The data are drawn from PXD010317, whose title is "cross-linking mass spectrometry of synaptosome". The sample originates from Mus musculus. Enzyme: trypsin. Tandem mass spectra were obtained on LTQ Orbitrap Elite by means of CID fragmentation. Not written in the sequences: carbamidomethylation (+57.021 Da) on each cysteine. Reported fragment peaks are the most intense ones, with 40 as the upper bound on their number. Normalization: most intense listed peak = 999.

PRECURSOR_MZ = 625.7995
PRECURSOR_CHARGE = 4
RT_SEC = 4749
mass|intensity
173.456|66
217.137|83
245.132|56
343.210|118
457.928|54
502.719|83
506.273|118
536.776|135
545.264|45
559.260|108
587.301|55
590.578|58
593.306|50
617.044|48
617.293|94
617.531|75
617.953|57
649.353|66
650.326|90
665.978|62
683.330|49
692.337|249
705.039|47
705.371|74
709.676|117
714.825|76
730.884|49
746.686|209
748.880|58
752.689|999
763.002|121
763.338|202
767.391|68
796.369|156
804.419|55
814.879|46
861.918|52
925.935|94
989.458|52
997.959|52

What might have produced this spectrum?
LMENMRNDISSHPPVEGSYAPR 0.99

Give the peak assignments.
752.69 is y20^3, 692.34 is y13^2, 796.37 is y21^3, 536.78 is y10^2, 343.21 is y3, 506.27 is y4, 709.68 is y19^3, 559.26 is b9^2, 925.94 is b16^2, 650.33 is y6, 502.72 is b8^2, 217.14 is a2, 714.83 is b12^2, 748.88 is y14^2, 245.13 is b2, 997.96 is b18^2, 593.31 is y5, 683.33 is y13-18^2

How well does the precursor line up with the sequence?
Error +2.2 ppm vs. calculated m/z 625.7981.